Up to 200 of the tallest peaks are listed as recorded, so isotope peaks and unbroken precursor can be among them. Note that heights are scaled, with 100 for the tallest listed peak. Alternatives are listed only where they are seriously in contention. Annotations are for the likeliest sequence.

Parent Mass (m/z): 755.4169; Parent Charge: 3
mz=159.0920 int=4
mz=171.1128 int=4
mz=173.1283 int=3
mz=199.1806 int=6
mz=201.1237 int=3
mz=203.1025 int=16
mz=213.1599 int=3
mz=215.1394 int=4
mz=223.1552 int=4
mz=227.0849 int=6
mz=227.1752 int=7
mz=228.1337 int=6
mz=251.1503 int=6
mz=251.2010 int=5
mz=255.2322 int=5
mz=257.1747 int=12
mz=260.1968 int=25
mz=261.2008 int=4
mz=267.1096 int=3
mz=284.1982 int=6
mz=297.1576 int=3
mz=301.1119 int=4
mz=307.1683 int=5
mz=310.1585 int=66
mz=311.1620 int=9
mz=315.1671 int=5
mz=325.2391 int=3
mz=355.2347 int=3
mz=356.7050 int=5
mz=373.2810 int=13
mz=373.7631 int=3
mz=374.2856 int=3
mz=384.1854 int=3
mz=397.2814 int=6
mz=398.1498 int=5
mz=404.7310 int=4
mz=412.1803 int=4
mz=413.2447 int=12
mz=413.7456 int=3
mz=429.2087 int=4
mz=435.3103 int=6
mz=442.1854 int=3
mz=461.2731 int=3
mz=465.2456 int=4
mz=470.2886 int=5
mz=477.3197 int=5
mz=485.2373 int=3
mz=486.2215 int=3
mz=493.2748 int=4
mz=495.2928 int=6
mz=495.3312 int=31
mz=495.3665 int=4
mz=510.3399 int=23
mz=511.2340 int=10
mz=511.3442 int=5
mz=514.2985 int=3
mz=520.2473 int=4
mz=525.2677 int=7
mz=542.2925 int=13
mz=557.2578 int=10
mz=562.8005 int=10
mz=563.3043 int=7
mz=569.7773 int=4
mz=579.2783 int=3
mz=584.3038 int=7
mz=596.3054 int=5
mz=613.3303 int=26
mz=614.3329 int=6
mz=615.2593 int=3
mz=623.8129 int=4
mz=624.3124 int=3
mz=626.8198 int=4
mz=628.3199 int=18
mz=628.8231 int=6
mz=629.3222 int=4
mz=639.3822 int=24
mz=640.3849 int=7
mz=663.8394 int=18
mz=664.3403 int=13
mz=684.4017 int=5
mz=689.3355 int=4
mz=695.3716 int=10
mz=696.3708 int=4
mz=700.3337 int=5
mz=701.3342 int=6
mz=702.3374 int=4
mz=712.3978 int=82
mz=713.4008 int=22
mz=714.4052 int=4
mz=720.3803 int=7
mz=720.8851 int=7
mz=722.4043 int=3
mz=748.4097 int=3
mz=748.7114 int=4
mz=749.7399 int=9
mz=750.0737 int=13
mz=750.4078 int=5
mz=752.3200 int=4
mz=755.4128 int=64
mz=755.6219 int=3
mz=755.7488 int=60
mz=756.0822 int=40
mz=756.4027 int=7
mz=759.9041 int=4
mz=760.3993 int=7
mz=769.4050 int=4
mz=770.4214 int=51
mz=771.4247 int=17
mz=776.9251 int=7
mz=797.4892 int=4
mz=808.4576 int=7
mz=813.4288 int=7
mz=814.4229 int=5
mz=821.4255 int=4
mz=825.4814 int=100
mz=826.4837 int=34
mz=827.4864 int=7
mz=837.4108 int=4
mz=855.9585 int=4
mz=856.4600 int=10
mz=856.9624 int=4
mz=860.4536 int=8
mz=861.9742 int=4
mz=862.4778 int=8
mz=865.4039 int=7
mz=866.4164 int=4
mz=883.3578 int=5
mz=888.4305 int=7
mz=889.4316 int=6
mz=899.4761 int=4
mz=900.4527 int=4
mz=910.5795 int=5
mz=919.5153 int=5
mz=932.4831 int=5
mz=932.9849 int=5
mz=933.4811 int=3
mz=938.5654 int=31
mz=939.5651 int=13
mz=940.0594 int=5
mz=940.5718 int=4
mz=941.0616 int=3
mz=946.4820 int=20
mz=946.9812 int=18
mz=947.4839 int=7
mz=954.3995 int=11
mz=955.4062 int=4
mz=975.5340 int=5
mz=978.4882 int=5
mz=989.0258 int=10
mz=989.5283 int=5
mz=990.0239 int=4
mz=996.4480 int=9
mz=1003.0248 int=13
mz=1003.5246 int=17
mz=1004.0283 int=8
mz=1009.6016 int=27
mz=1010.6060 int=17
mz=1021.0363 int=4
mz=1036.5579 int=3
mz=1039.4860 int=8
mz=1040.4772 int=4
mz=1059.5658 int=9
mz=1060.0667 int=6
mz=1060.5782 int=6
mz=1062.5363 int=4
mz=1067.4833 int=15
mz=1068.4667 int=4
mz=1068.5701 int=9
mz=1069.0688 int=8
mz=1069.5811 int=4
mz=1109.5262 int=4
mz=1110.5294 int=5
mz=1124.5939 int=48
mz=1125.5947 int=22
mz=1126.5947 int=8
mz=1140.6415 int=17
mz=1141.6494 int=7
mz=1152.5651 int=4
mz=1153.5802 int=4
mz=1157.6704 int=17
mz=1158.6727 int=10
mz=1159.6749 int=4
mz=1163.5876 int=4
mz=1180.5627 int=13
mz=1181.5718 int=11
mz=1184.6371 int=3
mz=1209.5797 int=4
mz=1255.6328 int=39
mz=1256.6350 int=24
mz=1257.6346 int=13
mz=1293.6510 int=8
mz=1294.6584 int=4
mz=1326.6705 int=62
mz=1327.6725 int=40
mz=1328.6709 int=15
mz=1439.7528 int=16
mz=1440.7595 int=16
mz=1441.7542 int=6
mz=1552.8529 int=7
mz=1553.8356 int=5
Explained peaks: [(260.1968, "y(2)"), (373.2810, "y(3)"), (510.3399, "y(4)"), (639.3822, "y(5)"), (770.4214, "y(6)"), (1124.5939, "y(7)"), (562.8005, "y(7)++"), (1255.6328, "y(8)"), (628.3199, "y(8)++"), (1326.6705, "y(9)"), (663.8394, "y(9)++"), (1439.7528, "y(10)"), (720.3803, "y(10)++"), (776.9251, "y(11)++"), (861.9742, "y(13)++"), (975.5340, "y(15)++"), (1068.5701, "y(17)++"), (315.1671, "b(3)"), (429.2087, "b(4)"), (542.2925, "b(5)"), (613.3303, "b(6)"), (307.1683, "b(6)++"), (712.3978, "b(7)"), (356.7050, "b(7)++"), (825.4814, "b(8)"), (413.2447, "b(8)++"), (938.5654, "b(9)"), (1009.6016, "b(10)"), (1140.6415, "b(11)"), (813.4288, "b(13)++"), (946.4820, "b(15)++"), (1003.0248, "b(16)++"), (1059.5658, "b(17)++"), (297.1576, "b(3)-H2O"), (412.1803, "b(4)-NH3"), (525.2677, "b(5)-NH3"), (596.3054, "b(6)-NH3"), (695.3716, "b(7)-NH3"), (808.4576, "b(8)-NH3"), (404.7310, "b(8)-NH3++"), (461.2731, "b(9)-NH3++"), (514.2985, "a(5)"), (684.4017, "a(7)"), (797.4892, "a(8)"), (749.7399, "precursor-NH3+++"), (755.4128, "precursor+++"), (171.1128, "internal AV"), (199.1806, "internal LI-CO"), (213.1599, "internal VL"), (223.1552, "internal HI-CO"), (227.1752, "internal LI"), (228.1337, "internal NL"), (251.1503, "internal HI"), (267.1096, "internal EH"), (284.1982, "internal LAV"), (301.1119, "internal GEN"), (397.2814, "internal LAVL"), (398.1498, "internal MEH"), (486.2215, "internal MK(bio)"), (493.2748, "internal EHIL"), (511.2340, "internal MEHI"), (557.2578, "internal AMK(bio)"), (615.2593, "internal K(bio)ME"), (752.3200, "internal K(bio)MEH"), (261.2008, "y(2) iso1"), (374.2856, "y(3) iso1"), (413.7456, "b(8)++ iso1"), (511.3442, "y(4) iso1"), (563.3043, "y(7)++ iso1"), (614.3329, "b(6) iso1"), (628.8231, "y(8)++ iso1"), (629.3222, "y(8)++ iso2"), (640.3849, "y(5) iso1"), (664.3403, "y(9)++ iso1"), (696.3708, "b(7)-NH3 iso1"), (713.4008, "b(7) iso1"), (714.4052, "b(7) iso2"), (720.8851, "y(10)++ iso1"), (750.0737, "precursor-NH3+++ iso1"), (750.4078, "precursor-NH3+++ iso2"), (755.7488, "precursor+++ iso1"), (756.0822, "precursor+++ iso2"), (771.4247, "y(6) iso1"), (826.4837, "b(8) iso1"), (827.4864, "b(8) iso2"), (862.4778, "y(13)++ iso1"), (939.5651, "b(9) iso1"), (940.5718, "b(9) iso2"), (946.9812, "b(15)++ iso1"), (947.4839, "b(15)++ iso2"), (1003.5246, "b(16)++ iso1"), (1004.0283, "b(16)++ iso2"), (1010.6060, "b(10) iso1"), (1060.0667, "b(17)++ iso1"), (1069.0688, "y(17)++ iso1"), (1125.5947, "y(7) iso1"), (1126.5947, "y(7) iso2"), (1141.6494, "b(11) iso1"), (1256.6350, "y(8) iso1"), (1257.6346, "y(8) iso2"), (1327.6725, "y(9) iso1"), (1328.6709, "y(9) iso2"), (1440.7595, "y(10) iso1"), (1441.7542, "y(10) iso2")]
Best hit: KGENLAVLIAMK(bio)MEHILK (high, 90%)
Calculated mass: 2263.2255 Da | Share of listed intensity explained: 71% | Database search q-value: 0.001 | Protein match: GM14617p (Mccc1, Q9V9T5) | Species: Drosophila melanogaster

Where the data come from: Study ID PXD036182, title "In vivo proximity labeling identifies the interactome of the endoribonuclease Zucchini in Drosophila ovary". The sample derives from Drosophila melanogaster. Sample conditions: material: ovary; genotype: transgenic Zucchini-TurboID; treatment: bait: Zucchini-TurboID; extract: streptavidin-enriched biotinylated peptides. Peptides were generated by digestion with trypsin. The mass spectrometer used was Orbitrap Eclipse, with HCD as the fragmentation method.